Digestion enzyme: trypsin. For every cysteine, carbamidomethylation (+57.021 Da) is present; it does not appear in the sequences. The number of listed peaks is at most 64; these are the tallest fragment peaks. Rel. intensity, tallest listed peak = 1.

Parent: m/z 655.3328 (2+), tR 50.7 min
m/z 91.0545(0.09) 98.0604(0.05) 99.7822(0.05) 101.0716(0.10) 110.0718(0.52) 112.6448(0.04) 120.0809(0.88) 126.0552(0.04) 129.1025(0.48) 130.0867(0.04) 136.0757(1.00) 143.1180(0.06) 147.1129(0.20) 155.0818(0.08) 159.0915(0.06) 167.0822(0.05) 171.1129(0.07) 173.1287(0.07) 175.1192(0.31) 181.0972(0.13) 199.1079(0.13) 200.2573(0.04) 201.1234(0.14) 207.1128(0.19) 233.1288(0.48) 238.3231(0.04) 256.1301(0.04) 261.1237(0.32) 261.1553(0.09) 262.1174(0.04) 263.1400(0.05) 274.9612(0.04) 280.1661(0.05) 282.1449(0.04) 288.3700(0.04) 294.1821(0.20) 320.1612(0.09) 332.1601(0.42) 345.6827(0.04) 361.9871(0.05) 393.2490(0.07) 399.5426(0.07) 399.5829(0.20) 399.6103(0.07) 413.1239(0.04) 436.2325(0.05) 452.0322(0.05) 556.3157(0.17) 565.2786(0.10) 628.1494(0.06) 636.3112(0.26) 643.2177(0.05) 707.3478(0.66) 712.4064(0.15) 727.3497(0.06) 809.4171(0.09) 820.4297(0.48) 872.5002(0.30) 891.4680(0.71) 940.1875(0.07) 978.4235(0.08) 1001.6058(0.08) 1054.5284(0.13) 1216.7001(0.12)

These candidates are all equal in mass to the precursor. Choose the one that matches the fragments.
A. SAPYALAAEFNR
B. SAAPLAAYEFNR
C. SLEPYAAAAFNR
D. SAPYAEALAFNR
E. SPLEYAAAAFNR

Choice A (SAPYALAAEFNR).

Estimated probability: 0.99
What each peak is:
- 136.0757: immonium Y
- 120.0809: immonium F
- 891.4680: y8
- 707.3478: y6
- 233.1288: int. PY-CO
- 820.4297: y7
- 332.1601: int. APY
- 261.1237: int. PY
- 175.1192: y1
- 636.3112: y5
- 1054.5284: y9
- 565.2786: y4
- 436.2325: y3
- 256.1301: b3
- 262.1174: int. FN
Further peaks fit a co-eluting peptide: DCHTEVYCGTHQYPGVGVYVFK, 4+, precursor 654.80. Ions: y1 147.1129, y2 294.1821, y3 393.2490, b3 413.1239, y4 556.3157, b5 643.2177, y6 712.4064